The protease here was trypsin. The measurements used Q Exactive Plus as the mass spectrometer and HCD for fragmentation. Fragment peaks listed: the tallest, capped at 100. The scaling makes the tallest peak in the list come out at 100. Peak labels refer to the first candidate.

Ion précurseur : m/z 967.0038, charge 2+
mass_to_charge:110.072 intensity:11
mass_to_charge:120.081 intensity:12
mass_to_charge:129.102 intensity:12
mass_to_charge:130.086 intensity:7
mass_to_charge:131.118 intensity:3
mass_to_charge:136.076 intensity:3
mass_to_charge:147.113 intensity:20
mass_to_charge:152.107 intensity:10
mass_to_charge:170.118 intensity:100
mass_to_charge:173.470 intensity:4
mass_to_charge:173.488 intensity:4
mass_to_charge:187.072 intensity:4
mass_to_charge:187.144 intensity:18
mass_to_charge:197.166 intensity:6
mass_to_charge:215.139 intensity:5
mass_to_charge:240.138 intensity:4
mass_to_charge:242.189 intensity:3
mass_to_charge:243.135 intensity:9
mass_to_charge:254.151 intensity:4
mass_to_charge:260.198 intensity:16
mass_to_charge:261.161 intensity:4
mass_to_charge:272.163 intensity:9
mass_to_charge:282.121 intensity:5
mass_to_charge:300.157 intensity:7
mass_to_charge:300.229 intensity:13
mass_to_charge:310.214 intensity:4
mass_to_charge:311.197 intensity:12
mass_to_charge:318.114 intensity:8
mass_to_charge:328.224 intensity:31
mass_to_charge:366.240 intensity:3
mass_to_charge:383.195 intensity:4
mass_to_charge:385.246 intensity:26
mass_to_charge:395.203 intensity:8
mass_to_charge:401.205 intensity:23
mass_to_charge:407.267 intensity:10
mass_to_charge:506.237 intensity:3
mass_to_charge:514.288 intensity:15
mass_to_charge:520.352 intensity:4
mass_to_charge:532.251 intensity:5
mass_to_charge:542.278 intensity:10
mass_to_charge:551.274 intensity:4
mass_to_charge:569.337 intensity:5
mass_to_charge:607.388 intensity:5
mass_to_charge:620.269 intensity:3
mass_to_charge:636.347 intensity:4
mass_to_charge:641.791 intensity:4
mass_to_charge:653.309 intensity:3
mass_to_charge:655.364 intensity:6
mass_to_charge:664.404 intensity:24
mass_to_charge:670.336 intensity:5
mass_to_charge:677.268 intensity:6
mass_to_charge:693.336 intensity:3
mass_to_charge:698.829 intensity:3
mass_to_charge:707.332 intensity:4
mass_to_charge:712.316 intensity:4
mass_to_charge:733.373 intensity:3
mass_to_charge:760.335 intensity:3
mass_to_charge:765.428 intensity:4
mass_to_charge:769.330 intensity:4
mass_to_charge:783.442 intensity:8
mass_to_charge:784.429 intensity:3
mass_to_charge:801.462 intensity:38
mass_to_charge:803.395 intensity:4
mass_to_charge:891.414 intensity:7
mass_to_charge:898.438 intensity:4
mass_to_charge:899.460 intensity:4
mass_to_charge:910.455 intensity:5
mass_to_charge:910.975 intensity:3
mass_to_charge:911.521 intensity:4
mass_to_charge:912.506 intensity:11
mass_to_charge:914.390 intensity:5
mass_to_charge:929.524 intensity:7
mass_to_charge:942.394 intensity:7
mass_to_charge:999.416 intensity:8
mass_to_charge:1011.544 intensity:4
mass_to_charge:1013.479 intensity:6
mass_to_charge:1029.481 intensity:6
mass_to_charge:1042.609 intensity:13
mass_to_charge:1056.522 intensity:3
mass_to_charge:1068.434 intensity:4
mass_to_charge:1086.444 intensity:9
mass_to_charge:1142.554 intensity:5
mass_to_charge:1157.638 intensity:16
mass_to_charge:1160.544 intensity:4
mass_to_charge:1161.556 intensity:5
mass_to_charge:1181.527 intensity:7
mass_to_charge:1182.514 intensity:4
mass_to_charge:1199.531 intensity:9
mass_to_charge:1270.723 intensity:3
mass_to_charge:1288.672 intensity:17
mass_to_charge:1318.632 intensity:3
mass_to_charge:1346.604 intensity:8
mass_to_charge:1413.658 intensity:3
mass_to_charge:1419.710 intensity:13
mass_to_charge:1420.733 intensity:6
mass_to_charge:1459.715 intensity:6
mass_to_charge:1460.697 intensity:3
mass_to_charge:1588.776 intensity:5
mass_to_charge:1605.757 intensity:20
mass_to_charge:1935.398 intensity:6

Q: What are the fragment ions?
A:
y1+ +K	147.113
y2+ +L	260.198
y3+ +F	407.267
y4+ +L	520.352
y5+ +S	607.388
y6+ +G	664.404
y7+ +H	801.462
y8+ +Q	929.524
y9+ +L	1042.609
y10+ +D	1157.638
y11+ +M	1288.672
y12+ +M	1419.710
y14++ +GE	803.395
y15++ +K(hib)	910.455
b2+ +LK(hib)	328.224
b3+ +G	385.246
b4+ +E	514.288
b12+	1413.658
b12++	707.332
y1-H2O+	129.102
y1-NH3+	130.086
y2-H2O+	242.189
y7-NH3+	784.429
y8-H2O+	911.521
y8-NH3+	912.506
b2-H2O+	310.214
b2-NH3+	311.197
a2+	300.229
int GE	187.072
int LF	261.161
int K(hib)G	272.163
int HGS	282.121
int GEM	318.114
int K(hib)GE-H2O	383.195
int HGSL	395.203
int K(hib)GE	401.205
Imm-H	110.072
Imm-F	120.081

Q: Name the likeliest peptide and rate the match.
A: LK(hib)GEMMDLQHGSLFLK 90%